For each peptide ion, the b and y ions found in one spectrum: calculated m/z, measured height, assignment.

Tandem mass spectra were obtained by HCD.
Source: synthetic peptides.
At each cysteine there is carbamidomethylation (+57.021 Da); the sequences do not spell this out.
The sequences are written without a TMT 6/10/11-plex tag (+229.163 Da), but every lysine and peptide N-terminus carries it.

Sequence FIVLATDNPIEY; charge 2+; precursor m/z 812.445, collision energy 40
182.0812	100	y1
311.1237	10	y2
377.2386	350	b1
490.3227	559	b2
589.3911	999	b3
702.4752	809	b4
773.5123	460	b5
874.5599	80	b6
989.5869	290	b7
1103.6299	200	b8

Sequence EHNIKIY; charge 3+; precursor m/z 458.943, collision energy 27
182.0812	55	y1
248.6395	139	b2²⁺
295.1652	139	y2
305.6609	999	b3²⁺
359.2128	55	b1
362.2030	361	b4²⁺
496.2717	305	b2
540.8319	638	b5²⁺
597.3740	28	b6²⁺
610.3146	166	b3
652.4232	472	y3
765.5072	55	y4

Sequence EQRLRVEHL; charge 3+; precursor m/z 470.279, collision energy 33
132.1019	185	y1
269.1608	282	y2
322.1899	152	b3²⁺
359.2128	804	b1
398.2034	33	y3
456.7825	98	b5²⁺
487.2714	33	b2
497.2718	33	y4
506.3167	43	b6²⁺
525.8120	999	y8²⁺
570.8380	554	b7²⁺
639.3674	206	b8²⁺
766.4570	65	y6

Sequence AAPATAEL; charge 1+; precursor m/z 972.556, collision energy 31
301.2073	270	b1
372.2444	999	b2
433.2293	20	y4
469.2972	50	b3
540.3343	200	b4
601.3192	280	y6
641.3820	190	b5
672.3563	140	y7

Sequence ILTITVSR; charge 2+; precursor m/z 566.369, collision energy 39
175.1190	769	y1
262.1510	100	y2
343.2543	659	b1
361.2194	70	y3
456.3383	350	b2
462.2671	110	y4
557.3860	999	b3
575.3511	110	y5
670.4701	410	b4
676.3988	320	y6
771.5178	559	b5
789.4828	679	y7
870.5862	90	b6
957.6182	150	b7

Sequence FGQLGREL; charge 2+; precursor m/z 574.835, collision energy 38
132.1019	120	y1
261.1445	40	y2
377.2386	300	b1
417.2456	40	y3
434.2601	190	b2
444.7663	739	b6²⁺
474.2671	170	y4
509.2876	310	b7²⁺
562.3187	999	b3
587.3511	110	y5
675.4027	420	b4
715.4097	70	y6
732.4242	310	b5
772.4312	430	y7

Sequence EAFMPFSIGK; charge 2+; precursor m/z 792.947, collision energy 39
359.2128	549	b1
376.2757	200	y1
430.2499	699	b2
433.2972	549	y2
546.3813	180	y3
577.3184	999	b3
578.3253	290	y8²⁺
633.4133	260	y4
708.3588	519	b4
780.4817	90	y5
805.4116	30	b5
877.5345	679	y6
952.4800	60	b6
1008.5750	110	y7
1039.5120	80	b7
1152.5961	20	b8
1155.6433	40	y8
1209.6176	10	b9
1226.6805	50	y9

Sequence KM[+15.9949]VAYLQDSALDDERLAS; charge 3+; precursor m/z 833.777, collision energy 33
106.0499	20	y1
294.2177	70	b1²⁺
367.7354	50	b2²⁺
417.2696	150	b3²⁺
446.2722	160	y4
452.7881	450	b4²⁺
534.3198	549	b5²⁺
575.3148	999	y5
587.4281	90	b1
590.8619	410	b6²⁺
654.8911	290	b7²⁺
690.3417	380	y6
712.4046	519	b8²⁺
755.9207	160	b9²⁺
791.4392	200	b10²⁺
805.3687	280	y7
847.9812	60	b11²⁺
904.5690	50	b4
905.4947	120	b12²⁺
918.4527	230	y8
963.0082	190	b13²⁺
989.4898	180	y9
1067.6323	60	b5
1076.5219	500	y10
1191.5488	360	y11
1319.6074	200	y12
1432.6914	140	y13
1595.7548	60	y14
1666.7919	40	y15

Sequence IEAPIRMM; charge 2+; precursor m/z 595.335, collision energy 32
150.0583	50	y1
281.0988	130	y2
343.2543	360	b1
437.1999	40	y3
455.2896	999	b6²⁺
472.2969	470	b2
520.8098	190	b7²⁺
543.3340	749	b3
640.3867	80	b4
647.3367	260	y5
718.3738	589	y6
753.4708	330	b5
847.4164	589	y7